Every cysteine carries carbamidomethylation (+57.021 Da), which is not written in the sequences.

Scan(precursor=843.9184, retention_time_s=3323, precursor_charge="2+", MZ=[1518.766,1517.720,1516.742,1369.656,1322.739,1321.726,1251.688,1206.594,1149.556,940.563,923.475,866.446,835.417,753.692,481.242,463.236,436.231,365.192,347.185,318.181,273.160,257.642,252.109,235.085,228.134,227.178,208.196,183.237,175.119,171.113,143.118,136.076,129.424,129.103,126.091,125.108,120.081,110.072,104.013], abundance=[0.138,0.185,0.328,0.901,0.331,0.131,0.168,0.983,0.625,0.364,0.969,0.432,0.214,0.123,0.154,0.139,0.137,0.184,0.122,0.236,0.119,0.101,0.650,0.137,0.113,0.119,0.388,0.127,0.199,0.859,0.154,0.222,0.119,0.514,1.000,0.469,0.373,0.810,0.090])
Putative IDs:
1. [+42.0106]-KFYGPEGPYGVFAGR | 0.85
Error: +1.2 ppm; Explained intensity: 51%; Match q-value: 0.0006; Protein: Membrane-associated progesterone receptor component 1 (PGRMC1, O00264); Protein positions: 105-119; Measured neutral mass: 1685.822 Da; Order taken from the database: P5-E6, P8-G14
Annotation:
1206.59  y12
923.48  y9
1369.66  y13
171.11  b1
1149.56  y11
866.45  y8
120.08  F immonium
1516.74  y14
318.18  b2
136.08  Y immonium
835.42  p-NH3²⁺
175.12  y1
481.24  b3
143.12  a1
463.24  b3-H2O

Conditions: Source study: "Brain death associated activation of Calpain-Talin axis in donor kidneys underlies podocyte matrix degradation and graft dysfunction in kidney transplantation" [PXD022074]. Taxon: Homo sapiens. Protease used: trypsin. Acquisition was done on Q Exactive HF.